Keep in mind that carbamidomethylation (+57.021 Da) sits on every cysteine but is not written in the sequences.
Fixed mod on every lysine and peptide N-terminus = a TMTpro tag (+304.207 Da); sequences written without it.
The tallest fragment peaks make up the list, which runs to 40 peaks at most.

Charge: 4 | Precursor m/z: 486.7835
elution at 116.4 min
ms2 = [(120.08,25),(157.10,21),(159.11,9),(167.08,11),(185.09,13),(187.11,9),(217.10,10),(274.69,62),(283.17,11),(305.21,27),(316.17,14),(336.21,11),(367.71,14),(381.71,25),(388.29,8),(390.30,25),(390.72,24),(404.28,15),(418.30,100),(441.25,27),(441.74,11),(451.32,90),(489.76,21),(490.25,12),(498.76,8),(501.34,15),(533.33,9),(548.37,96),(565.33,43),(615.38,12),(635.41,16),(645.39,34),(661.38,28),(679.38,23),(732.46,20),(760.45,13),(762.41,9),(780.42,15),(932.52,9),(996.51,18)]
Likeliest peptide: IM[Oxidation]NTFSVVPSPK
Posterior probability: 99%
Chemical formula: C76[13C]14H148N16[15N]4O24S
Calculated monoisotopic mass: 1943.1047 Da
Share of listed intensity explained: 68%
Backbone bonds with an ion: 8 of 11
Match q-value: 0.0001
Stretches of unproven order: F5-V8
Matched peaks: imm(F) at 120.08 | int. PS-CO at 157.10 | int. SV-CO at 159.11 | int. PS-H2O at 167.08 | int. PS at 185.09 | int. SV at 187.11 | y(2)^2+ at 274.69 | tag ion at 305.21 | a(1) at 390.30 | b(1) at 418.30 | y(1) at 451.32 | b(2)-CH4SO at 501.34 | y(2) at 548.37 | b(2) at 565.33 | b(3)-CH4SO at 615.38 | y(3) at 635.41 | b(3) at 679.38 | y(4) at 732.46 | b(4)-H2O at 762.41 | b(4) at 780.42 | b(6)-H2O at 996.51

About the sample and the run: The study's record names Homo sapiens and Mus musculus. Conditions of this sample: run type: fraction series; material: hippocampus; tmt channels: wild type and Crbn knockout mice (4 each); fraction: 14. The peptides come from proteins digested with trypsin. Instrument used: Orbitrap Eclipse. Fragmentation used: HCD.